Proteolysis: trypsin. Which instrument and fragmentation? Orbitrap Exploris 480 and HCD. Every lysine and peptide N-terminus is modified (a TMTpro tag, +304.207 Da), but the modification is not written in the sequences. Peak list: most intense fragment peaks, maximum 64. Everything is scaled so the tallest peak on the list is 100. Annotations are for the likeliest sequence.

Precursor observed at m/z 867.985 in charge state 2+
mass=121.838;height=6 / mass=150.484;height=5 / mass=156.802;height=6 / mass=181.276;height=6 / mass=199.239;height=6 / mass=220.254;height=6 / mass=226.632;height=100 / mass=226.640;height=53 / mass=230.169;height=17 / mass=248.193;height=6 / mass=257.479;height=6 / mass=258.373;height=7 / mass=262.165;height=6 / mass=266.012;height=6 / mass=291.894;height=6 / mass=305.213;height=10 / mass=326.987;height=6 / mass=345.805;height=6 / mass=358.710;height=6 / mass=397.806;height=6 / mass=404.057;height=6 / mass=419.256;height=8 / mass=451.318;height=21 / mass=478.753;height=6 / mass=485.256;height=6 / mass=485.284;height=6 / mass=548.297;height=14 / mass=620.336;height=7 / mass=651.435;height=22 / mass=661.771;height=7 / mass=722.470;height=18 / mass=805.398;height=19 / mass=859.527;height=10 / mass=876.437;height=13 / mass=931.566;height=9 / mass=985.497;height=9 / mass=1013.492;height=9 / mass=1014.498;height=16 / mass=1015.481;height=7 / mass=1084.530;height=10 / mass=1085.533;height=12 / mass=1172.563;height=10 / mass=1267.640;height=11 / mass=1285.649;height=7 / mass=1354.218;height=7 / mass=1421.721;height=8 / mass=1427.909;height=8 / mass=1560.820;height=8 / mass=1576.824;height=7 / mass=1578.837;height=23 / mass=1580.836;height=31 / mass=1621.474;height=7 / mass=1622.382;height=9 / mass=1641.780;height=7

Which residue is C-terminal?
Lysine (K).

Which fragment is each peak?
651.435 y3
451.318 y1
805.398 b5
722.470 y4
548.297 b2
876.437 b6
1085.533 b8 isotope
859.527 y5
1084.530 b8
305.213 cleaved tag
985.497 a7
1013.492 b7
419.256 b1

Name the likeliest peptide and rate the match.
NEAGEAHASIK - 0.99

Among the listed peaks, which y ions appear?
y1, y3, y4 and y5.

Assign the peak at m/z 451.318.
What appears at m/z 451.318 is y1, namely the last residue (K), charge 1+.

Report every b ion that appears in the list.
b1, b2, b5, b6, b7 and b8.